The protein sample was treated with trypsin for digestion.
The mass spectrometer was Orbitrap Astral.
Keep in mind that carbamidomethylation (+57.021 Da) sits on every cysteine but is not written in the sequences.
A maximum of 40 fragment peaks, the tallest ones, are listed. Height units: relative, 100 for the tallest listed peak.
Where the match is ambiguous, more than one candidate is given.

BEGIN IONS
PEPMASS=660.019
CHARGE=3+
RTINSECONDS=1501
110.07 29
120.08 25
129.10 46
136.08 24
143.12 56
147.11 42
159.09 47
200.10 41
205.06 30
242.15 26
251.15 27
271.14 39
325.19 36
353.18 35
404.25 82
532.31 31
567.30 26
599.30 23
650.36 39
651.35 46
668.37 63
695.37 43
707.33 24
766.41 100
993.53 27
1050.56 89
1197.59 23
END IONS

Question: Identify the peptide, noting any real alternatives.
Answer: QAAVLGAGIM(ox)GGGIAYQSAVK
Confidence in the match: almost certain, 99%

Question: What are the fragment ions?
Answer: 129.10 (y1-H2O+), 136.08 (Y immonium), 147.11 (y1+), 200.10 (b2+), 205.06 (int(M(ox)G)), 242.15 (int(AAV)), 271.14 (b3+), 353.18 (b4-NH3+), 404.25 (y4+), 532.31 (y5+), 567.30 (y12-CH4SO++), 599.30 (y12++), 650.36 (b8-H2O+), 668.37 (b8+), 695.37 (y6+), 766.41 (y7+), 993.53 (y10+), 1050.56 (y11+), 1197.59 (y12+)